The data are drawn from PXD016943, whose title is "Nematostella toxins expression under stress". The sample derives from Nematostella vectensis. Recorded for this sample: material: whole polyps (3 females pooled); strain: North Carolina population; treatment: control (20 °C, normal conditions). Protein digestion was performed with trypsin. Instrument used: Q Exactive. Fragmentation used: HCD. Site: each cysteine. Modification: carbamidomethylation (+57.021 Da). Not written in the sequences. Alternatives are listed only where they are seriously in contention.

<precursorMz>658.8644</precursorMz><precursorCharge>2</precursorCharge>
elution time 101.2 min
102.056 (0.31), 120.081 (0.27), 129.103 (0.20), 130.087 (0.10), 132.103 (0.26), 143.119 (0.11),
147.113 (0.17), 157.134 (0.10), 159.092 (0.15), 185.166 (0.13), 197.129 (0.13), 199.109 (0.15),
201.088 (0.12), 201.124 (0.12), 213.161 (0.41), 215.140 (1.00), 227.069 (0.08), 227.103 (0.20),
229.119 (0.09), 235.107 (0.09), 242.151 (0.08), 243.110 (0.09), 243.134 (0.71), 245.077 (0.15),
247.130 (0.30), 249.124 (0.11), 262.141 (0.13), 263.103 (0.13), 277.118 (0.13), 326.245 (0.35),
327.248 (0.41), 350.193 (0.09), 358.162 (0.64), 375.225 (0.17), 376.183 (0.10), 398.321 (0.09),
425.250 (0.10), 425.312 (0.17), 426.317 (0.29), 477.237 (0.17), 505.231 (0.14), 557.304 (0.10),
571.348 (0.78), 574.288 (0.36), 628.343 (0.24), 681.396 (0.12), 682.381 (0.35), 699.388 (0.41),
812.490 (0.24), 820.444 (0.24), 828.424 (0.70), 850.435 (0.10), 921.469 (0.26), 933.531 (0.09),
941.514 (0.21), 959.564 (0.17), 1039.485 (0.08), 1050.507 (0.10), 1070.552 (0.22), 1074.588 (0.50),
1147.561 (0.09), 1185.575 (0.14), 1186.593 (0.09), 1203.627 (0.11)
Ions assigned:
- 147.113: y1 +K
- 262.141: y2 +D
- 375.225: y3 +L
- 571.348: y5 +PV
- 812.490: y7 +IQ
- 959.564: y8 +F
- 1074.588: y9 +D
- 1203.627: y10 +E
- 243.134: b2 +LE
- 358.162: b3 +D
- 505.231: b4 +F
- 129.103: y1-18
- 130.087: y1-17
- 681.396: y6-18
- 682.381: y6-17
- 1186.593: y10-17
- 215.140: a2
- 477.237: a4
- 102.056: E immonium
- 120.081: F immonium
Proposed sequence: LEDFIQPVLDK, 0.99
Modified residues: none; Molecular formula: C61H97N13O19; Calculated monoisotopic mass: 1315.7024 Da; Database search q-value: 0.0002; Protein: deoxyhypusine synthase (NEMVEDRAFT_v1g172583, A7SNR4); Location: 179-189; Precursor neutral mass: 1315.714 Da